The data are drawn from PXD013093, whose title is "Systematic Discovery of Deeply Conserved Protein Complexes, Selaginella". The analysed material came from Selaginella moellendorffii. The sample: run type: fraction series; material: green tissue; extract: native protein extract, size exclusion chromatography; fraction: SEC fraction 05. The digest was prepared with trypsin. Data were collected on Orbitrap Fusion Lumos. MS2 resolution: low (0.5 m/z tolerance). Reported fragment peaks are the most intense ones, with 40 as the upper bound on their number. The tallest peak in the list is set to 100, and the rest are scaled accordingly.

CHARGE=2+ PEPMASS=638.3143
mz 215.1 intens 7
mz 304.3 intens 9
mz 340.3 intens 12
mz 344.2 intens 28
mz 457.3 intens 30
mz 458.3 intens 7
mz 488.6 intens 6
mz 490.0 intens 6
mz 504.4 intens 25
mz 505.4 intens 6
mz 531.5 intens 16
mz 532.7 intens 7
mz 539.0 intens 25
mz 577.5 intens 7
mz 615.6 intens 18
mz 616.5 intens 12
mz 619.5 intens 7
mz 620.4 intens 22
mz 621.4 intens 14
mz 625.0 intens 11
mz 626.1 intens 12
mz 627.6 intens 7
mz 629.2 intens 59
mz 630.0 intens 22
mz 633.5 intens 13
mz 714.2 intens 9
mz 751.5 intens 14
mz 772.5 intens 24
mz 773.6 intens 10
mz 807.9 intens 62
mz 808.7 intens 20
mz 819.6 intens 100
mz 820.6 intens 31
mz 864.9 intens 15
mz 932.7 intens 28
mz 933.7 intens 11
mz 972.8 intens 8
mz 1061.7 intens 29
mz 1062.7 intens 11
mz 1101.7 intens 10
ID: DVEIWESLER - near certain
Elemental formula: C56H86N14O20 | Precursor error: -0.2 ppm | Share of listed intensity explained: 59% | Neutral mass: 1274.614 Da | Order not shown by the fragments: D1-V2, S7-L8
Ion assignments:
304.3 → y2
504.4 → y4
633.5 → y5
819.6 → y6
932.7 → y7
1061.7 → y8
531.5 → y8++
215.1 → b2
344.2 → b3
457.3 → b4
772.5 → b6
1101.7 → b9
629.2 → precursor-H2O++
458.3 → b4 13C
505.4 → y4 13C
773.6 → b6 13C
820.6 → y6 13C
933.7 → y7 13C
1062.7 → y8 13C